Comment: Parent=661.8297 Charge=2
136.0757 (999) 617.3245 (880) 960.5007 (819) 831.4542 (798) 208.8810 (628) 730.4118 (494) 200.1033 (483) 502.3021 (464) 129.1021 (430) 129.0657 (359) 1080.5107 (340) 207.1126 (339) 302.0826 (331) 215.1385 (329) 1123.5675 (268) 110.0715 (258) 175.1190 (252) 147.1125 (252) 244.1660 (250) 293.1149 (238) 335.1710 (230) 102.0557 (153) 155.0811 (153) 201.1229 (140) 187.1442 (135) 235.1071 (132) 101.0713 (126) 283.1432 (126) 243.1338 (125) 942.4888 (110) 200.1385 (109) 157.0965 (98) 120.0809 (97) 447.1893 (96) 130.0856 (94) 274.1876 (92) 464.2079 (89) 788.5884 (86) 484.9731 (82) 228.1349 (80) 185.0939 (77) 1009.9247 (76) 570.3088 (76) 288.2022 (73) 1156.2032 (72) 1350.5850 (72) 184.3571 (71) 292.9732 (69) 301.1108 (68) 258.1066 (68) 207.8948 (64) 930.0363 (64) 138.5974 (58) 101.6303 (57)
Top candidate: GAAYETLN[Deamidated]EVVR [0.99]
Mods: deamidation on N8
Elemental formula: C57H91N15O21
Calculated monoisotopic mass: 1321.6514 Da
Precursor error: -4.9 ppm
Explained intensity: 60%
Neutral mass: 1321.645 Da
Order not shown by the fragments: G1-A2, E9-V10
Peak assignments:
- 136.0757: immonium Y
- 617.3245: y5
- 960.5007: y8
- 831.4542: y7
- 730.4118: y6
- 200.1033: b3
- 502.3021: y4
- 129.0657: b2
- 207.1126: int AY-CO
- 215.1385: int TL
- 1123.5675: y9
- 175.1190: y1
- 293.1149: int YE
- 102.0557: immonium E
- 187.1442: int TL-CO
- 235.1071: int AY
- 101.0713: a2
- 942.4888: y8-H2O
- 274.1876: y2

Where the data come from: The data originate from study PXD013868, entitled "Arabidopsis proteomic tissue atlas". The sample material stems from Arabidopsis thaliana. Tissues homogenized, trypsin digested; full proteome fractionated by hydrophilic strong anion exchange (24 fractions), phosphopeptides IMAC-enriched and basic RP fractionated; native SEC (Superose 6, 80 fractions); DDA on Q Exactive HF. Recorded for this sample: strain: Columbia-0; genotype: wild type. The digesting enzyme was trypsin. Recorded with HCD fragmentation (instrument: Q Exactive HF).